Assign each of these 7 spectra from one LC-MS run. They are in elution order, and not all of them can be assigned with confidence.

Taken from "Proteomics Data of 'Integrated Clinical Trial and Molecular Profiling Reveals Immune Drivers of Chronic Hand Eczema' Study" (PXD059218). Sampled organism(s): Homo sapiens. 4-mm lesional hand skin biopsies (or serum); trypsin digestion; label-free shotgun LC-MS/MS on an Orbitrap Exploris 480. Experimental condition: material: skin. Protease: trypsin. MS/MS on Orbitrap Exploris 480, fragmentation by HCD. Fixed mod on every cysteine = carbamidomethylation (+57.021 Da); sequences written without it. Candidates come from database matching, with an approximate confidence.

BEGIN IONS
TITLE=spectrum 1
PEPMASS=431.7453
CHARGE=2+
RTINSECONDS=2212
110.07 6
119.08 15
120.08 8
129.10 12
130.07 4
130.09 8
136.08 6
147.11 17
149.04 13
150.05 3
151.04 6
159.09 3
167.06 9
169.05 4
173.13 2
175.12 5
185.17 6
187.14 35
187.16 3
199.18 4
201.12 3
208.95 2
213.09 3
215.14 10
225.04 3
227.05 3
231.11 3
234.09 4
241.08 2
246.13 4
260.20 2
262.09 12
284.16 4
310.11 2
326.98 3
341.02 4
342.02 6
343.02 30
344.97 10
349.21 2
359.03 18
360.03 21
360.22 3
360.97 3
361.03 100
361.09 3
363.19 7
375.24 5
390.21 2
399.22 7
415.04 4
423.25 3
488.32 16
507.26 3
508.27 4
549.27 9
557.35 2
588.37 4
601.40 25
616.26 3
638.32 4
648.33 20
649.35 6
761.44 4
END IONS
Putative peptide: TCLLTVR
Chance of being right: 90%
Error: +2.1 ppm
From protein: Cytosolic phospholipase A2 beta (PLA2G4B, P0C869)
Identified fragments: 175.12 (y(1)+), 375.24 (y(3)+), 488.32 (y(4)+), 601.40 (y(5)+), 761.44 (y(6)+), 262.09 (b(2)+), 234.09 (a(2)+)

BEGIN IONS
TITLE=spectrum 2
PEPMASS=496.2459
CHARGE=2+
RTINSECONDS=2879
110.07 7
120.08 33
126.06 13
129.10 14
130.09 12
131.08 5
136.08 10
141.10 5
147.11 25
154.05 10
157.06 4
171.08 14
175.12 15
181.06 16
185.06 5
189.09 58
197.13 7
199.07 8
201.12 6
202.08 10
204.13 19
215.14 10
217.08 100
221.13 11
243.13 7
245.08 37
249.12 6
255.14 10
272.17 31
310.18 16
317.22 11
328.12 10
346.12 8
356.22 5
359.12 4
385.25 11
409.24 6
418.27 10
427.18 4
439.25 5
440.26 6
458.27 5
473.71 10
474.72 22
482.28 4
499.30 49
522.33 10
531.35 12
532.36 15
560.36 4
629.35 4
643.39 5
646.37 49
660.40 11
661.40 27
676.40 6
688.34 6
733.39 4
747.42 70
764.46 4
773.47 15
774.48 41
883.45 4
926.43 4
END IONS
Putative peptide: DETFNLPR
Chance of being right: 99%
Error: +0.2 ppm
From protein: Guanylate-binding protein 1 (GBP1, P32455)
Identified fragments: 175.12 (y(1)+), 272.17 (y(2)+), 385.25 (y(3)+), 499.30 (y(4)+), 646.37 (y(5)+), 747.42 (y(6)+), 245.08 (b(2)+), 346.12 (b(3)+), 255.14 (y(2)-NH3+), 482.28 (y(4)-NH3+), 629.35 (y(5)-NH3+), 328.12 (b(3)-H2O+), 217.08 (a(2)+), 221.13 (int(TF-CO)), 249.12 (int(TF)), 120.08 (immonium F)
Probably mixed in: SELELTLGK/2 at m/z 495.28, with 147.11 (y(1)+), 204.13 (y(2)+), 317.22 (y(3)+), 418.27 (y(4)+), 531.35 (y(5)+), 660.40 (y(6)+), 773.47 (y(7)+)

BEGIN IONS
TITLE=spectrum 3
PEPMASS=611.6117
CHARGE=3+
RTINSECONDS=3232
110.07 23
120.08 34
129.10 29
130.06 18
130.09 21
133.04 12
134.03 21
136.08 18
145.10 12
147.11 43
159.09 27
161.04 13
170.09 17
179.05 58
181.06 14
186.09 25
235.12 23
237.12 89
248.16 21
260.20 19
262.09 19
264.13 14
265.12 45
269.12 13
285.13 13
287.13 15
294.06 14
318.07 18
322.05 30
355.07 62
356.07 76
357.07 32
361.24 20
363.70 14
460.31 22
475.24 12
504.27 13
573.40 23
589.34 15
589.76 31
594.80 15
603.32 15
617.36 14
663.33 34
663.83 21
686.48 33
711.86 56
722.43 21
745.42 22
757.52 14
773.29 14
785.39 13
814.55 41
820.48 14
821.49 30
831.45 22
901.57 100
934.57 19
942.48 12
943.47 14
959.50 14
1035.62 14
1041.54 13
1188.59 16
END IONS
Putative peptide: FHCPACWEQELSIR
Chance of being right: 90%
Error: -0.1 ppm
From protein: Cytosolic phospholipase A2 beta (PLA2G4B, P0C869)
Identified fragments: 617.36 (y(5)+), 745.42 (y(6)+), 285.13 (b(2)+), 773.29 (b(6)+), 110.07 (immonium H), 120.08 (immonium F), 133.04 (immonium C(cam)), 159.09 (immonium W)

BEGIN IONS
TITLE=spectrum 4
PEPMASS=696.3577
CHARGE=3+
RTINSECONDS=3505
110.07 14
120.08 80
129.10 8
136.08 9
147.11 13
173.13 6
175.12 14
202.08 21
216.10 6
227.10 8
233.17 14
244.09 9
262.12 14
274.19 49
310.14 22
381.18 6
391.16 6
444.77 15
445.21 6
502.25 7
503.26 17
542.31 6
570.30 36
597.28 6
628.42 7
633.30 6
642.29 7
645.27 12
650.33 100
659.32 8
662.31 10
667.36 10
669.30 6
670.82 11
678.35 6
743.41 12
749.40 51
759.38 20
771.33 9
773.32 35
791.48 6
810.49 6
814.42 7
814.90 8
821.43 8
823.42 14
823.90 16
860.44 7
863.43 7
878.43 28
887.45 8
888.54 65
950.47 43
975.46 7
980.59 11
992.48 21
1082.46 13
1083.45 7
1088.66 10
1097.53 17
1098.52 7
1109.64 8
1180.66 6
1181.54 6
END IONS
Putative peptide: HSYAGEQPETVPYLLLNR
Chance of being right: 90%
Error: +1.4 ppm
From protein: Protein FAM83B (FAM83B, Q5T0W9)
Identified fragments: 175.12 (y(1)+), 628.42 (y(5)+), 791.48 (y(6)+), 888.54 (y(7)+), 444.77 (y(7)++), 1088.66 (y(9)+), 645.27 (b(6)+), 773.32 (b(7)+), 1082.46 (b(10)-H2O+), 1083.45 (b(10)-NH3+), 1181.54 (b(11)-H2O+), 110.07 (immonium H), 136.08 (immonium Y)

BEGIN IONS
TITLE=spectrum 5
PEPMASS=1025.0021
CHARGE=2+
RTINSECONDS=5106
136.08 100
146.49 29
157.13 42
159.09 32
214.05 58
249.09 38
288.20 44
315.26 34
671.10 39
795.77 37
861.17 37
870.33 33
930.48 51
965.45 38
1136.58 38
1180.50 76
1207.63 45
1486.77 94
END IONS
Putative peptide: TM[Oxidation]WQSQDLLDLGLEDLR
Chance of being right: 90%
Error: +0.6 ppm
From protein: 2'-5'-oligoadenylate synthase-like protein (OASL, Q15646)
Identified fragments: 288.20 (y(2)+), 930.48 (y(8)+), 1486.77 (y(13)+), 249.09 (b(2)+), 159.09 (immonium W)

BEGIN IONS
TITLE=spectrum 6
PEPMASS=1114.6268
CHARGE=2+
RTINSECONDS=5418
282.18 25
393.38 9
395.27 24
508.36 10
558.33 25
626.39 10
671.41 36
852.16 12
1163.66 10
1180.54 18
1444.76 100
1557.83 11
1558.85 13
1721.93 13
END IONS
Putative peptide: IPALLYLPGQQSLLAFAEQR
Chance of being right: 90%
Error: +1.1 ppm
From protein: Sialidase-2 (NEU2, Q9Y3R4)
Identified fragments: 1444.76 (y(13)+), 1557.83 (y(14)+), 282.18 (b(3)+), 395.27 (b(4)+), 508.36 (b(5)+), 671.41 (b(6)+), 558.33 (int(PALLY))

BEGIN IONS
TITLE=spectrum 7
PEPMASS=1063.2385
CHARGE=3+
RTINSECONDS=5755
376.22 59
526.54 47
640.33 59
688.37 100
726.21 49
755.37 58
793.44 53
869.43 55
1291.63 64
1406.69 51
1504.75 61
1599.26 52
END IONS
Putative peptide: VIGDFGVPISILIM[Oxidation]VLVDFFIQDTYTQK
Chance of being right: 60%
Identified fragments: 376.22 (y(3)+), 640.33 (y(5)+), 1504.75 (y(12)+), 688.37 (b(7)+)